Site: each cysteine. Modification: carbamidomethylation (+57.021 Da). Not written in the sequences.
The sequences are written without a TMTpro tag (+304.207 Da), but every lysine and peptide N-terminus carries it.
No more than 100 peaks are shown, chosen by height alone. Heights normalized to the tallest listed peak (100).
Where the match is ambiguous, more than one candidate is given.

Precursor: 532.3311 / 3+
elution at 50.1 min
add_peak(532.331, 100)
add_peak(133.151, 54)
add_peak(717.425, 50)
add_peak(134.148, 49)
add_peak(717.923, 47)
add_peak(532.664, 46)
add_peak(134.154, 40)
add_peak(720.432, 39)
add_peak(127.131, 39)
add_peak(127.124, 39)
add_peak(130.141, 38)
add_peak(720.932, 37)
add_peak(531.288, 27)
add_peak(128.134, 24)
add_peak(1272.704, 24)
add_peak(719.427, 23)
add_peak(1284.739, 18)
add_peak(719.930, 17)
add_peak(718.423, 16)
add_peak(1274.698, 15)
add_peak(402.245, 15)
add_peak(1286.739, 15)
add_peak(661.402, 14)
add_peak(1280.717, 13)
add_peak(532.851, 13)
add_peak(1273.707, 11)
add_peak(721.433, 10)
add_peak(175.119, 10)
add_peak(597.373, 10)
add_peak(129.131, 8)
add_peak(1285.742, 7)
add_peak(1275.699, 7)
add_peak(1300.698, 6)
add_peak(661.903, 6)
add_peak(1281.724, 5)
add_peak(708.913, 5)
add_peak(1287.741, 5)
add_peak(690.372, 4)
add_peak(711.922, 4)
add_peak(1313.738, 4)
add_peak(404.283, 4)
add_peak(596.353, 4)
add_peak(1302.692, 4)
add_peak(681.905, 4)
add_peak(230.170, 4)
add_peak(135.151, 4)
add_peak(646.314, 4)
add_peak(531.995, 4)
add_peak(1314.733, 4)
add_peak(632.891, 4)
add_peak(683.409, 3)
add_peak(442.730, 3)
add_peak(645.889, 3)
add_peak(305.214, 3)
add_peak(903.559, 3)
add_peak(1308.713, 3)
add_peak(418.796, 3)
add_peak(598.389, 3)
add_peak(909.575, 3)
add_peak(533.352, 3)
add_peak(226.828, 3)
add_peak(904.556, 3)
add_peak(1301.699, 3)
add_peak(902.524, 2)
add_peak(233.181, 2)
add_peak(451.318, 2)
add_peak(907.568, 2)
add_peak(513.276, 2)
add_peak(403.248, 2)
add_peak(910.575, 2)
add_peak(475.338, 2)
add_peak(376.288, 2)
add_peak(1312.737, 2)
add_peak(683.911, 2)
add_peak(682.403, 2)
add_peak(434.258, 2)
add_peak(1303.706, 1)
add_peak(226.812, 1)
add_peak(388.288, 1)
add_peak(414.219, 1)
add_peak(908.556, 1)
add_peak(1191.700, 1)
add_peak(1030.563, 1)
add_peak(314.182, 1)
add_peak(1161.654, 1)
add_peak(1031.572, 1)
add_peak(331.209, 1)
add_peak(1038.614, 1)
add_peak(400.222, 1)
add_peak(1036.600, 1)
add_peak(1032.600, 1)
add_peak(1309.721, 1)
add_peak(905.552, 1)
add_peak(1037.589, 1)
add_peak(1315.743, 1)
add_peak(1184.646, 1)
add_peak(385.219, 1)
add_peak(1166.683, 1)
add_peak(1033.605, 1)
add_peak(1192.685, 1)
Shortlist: {"VKLDEAGVR": 0.99}
Elemental formula: C58[13C]14H125N15[15N]4O20
Precursor mass error: +1.0 ppm
Bonds covered: 7 of 8
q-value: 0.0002
Neutral mass: 1593.971 Da
Peak assignments: [(127.124, "reporter"), (127.131, "reporter"), (128.134, "reporter"), (129.131, "reporter"), (130.141, "reporter"), (133.151, "reporter"), (134.148, "reporter"), (134.154, "reporter"), (135.151, "reporter"), (175.119, "y1"), (305.214, "intact tag"), (314.182, "y3-NH3"), (331.209, "y3"), (376.288, "a1"), (385.219, "y4-NH3"), (402.245, "y4"), (403.248, "y4 M+1"), (404.283, "b1"), (418.796, "b2^2+"), (475.338, "b3^2+"), (513.276, "y5-H2O"), (532.331, "p^3+"), (532.664, "p^3+ M+1"), (596.353, "y8^2+"), (597.373, "b5^2+"), (632.891, "b6^2+"), (646.314, "y6"), (661.402, "b7^2+"), (661.903, "b7^2+ M+1"), (1191.700, "y8")]

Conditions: Digestion protease: trypsin. Data acquired on Orbitrap Fusion Lumos.